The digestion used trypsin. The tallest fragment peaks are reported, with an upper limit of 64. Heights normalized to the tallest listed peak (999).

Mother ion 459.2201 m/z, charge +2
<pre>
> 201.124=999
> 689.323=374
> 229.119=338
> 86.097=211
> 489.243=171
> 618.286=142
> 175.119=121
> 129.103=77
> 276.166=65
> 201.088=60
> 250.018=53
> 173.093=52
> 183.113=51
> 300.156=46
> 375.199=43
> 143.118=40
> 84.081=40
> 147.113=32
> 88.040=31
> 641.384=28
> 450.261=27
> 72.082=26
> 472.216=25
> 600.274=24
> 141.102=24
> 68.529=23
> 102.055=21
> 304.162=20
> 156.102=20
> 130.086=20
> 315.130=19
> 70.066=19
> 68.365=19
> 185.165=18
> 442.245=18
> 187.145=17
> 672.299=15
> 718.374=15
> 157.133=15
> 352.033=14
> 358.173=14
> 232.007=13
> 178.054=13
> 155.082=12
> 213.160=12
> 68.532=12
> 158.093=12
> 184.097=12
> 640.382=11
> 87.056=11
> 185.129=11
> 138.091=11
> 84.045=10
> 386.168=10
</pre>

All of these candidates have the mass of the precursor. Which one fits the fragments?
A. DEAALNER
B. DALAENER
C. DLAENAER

C. Matched b and y ions per candidate: 2 for A, 4 for B and 8 for C.

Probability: 99%
Identified fragments:
175.12: y1
304.16: y2
375.20: y3
489.24: y4
618.29: y5
689.32: y6
229.12: b2
300.16: b3
158.09: y1-NH3
358.17: y3-NH3
472.22: y4-NH3
600.27: y5-H2O
672.30: y6-NH3
88.04: a1
201.12: a2
157.13: internal LA-CO
173.09: internal AE-CO
185.13: internal LA
201.09: internal AE
315.13: internal AEN
386.17: internal AENA
84.05: E-H2O immonium
86.10: L/I immonium
87.06: N immonium
102.06: E immonium